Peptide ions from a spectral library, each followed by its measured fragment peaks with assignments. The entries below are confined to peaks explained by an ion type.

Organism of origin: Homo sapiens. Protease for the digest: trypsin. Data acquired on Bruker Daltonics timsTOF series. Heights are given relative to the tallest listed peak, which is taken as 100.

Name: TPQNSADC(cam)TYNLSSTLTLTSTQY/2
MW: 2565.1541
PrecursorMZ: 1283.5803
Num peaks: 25
292.127 6 y2-18
310.136 19 y2
411.183 17 y3
418.191 12 internal TSTQ
441.206 8 b4
498.218 38 y4
528.234 4 b5
581.255 17 y5-18
599.264 100 y5
712.347 36 y6
714.305 4 b7
813.393 69 y7
874.335 9 b8
926.480 15 y8
975.379 13 b9
1027.532 11 y9
1114.556 12 y10
1138.446 13 b10
1201.584 18 y11
1252.485 5 b11
1274.567 13 precursor-18^2
1275.072 29 precursor-17^2
1365.585 8 b12
1452.590 4 b13
1539.626 3 b14
Confidence: 0.99

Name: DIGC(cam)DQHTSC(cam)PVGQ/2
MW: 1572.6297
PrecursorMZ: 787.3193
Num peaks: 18
303.167 16 y3
400.217 100 y4
444.191 13 internal SC(cam)PV
446.164 13 b4
560.248 43 y5
578.705 13 b10-18^2
587.713 25 b10^2
644.749 18 y11^2
673.257 10 y12^2
685.772 51 b12^2
689.260 18 b6
714.286 48 b13^2
885.381 12 y8
927.354 19 b8
1014.387 34 b9
1157.385 12 b10-17
1174.420 32 b10
1370.538 11 b12
Confidence: 0.99